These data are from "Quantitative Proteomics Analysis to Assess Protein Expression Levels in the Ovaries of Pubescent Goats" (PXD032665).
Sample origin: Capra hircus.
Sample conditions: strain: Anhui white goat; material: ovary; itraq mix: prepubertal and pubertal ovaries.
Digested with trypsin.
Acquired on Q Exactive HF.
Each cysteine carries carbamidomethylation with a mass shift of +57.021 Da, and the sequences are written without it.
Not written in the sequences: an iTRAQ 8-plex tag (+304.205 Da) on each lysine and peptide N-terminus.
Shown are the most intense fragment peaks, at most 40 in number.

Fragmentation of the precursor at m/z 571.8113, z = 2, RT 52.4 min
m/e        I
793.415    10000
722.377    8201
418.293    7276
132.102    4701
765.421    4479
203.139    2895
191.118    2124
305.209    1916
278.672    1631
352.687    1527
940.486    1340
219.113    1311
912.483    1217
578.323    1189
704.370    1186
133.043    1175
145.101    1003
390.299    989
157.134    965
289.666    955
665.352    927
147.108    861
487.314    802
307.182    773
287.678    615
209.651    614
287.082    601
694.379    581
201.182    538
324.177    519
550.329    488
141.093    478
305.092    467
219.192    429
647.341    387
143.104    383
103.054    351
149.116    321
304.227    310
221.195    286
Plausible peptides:
* ICSGAFAL, probability 99%
Mods: only the fixed ones
Elemental formula: C44[13C]7H83N12[15N]O14S
Theoretical neutral mass: 1141.6108 Da
Neutral mass: 1141.608 Da
Order taken from the database: none
Identified fragments: 132.102: y1 | 133.043: imm(C(cam)) | 191.118: int(AF-CO) | 203.139: y2 | 219.113: int(AF) | 287.082: int(CSG-H2O) | 305.092: int(CSG) | 305.209: cleaved tag | 390.299: a1 | 418.293: b1 | 550.329: a2 | 578.323: b2 | 647.341: b3-H2O | 665.352: b3 | 694.379: a4 | 704.370: b4-H2O | 722.377: b4 | 765.421: a5 | 793.415: b5 | 912.483: a6 | 940.486: b6